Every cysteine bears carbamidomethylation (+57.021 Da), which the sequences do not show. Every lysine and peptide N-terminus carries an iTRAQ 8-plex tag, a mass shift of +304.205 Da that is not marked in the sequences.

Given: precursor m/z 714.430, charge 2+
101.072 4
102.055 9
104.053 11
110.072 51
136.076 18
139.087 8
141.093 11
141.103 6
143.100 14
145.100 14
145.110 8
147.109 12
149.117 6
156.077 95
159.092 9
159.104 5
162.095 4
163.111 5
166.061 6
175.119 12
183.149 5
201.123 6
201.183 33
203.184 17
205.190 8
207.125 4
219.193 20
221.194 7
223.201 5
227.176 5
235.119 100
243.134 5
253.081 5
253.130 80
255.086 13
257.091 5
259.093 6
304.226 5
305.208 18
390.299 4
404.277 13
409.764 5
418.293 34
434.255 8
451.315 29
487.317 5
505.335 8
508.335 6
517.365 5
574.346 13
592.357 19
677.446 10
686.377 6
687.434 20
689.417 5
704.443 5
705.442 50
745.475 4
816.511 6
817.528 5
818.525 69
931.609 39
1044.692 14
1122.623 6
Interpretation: LSSLIILMPH
Conf.: 0.99
Modifications: only the fixed ones; Elemental formula: C59[13C]7H114N15[15N]O16S; Theoretical neutral mass: 1426.8525 Da; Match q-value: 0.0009; From protein: Serpin H1 (SERPINH1, P50454); Location: 264-273; Taxon: Homo sapiens; Neutral mass: 1426.845 Da; Termini: one end was not made by the enzyme; Order not shown by the fragments: none
Interpreted peaks:
101.072 4 ?
102.055 9 ?
104.053 11 imm. M
110.072 51 imm. H
136.076 18 ?
139.087 8 ?
141.093 11 ?
141.103 6 ?
143.100 14 ?
145.100 14 ?
145.110 8 ?
147.109 12 ?
149.117 6 ?
156.077 95 y1
159.092 9 ?
159.104 5 ?
162.095 4 ?
163.111 5 ?
166.061 6 ?
175.119 12 ?
183.149 5 ?
201.123 6 int SL
201.183 33 ?
203.184 17 ?
205.190 8 ?
207.125 4 ?
219.193 20 ?
221.194 7 ?
223.201 5 ?
227.176 5 int LI
235.119 100 y2-18
243.134 5 ?
253.081 5 ?
253.130 80 y2
255.086 13 ?
257.091 5 ?
259.093 6 ?
304.226 5 ?
305.208 18 ?
390.299 4 a1
404.277 13 ?
409.764 5 ?
418.293 34 b1
434.255 8 ?
451.315 29 ?
487.317 5 b2-18
505.335 8 ?
508.335 6 ?
517.365 5 ?
574.346 13 b3-18
592.357 19 b3
677.446 10 a4
686.377 6 ?
687.434 20 b4-18
689.417 5 ?
704.443 5 ?
705.442 50 b4
745.475 4 ?
816.511 6 ?
817.528 5 ?
818.525 69 b5
931.609 39 b6
1044.692 14 b7
1122.623 6 ?

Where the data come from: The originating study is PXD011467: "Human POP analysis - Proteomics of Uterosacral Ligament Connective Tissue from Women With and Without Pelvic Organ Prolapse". This one is from Homo sapiens. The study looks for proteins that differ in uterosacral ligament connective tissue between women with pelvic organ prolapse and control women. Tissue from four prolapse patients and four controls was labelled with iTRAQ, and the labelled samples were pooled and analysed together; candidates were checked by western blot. Enzyme used for proteolysis: trypsin. What were the spectra measured on? Q Exactive.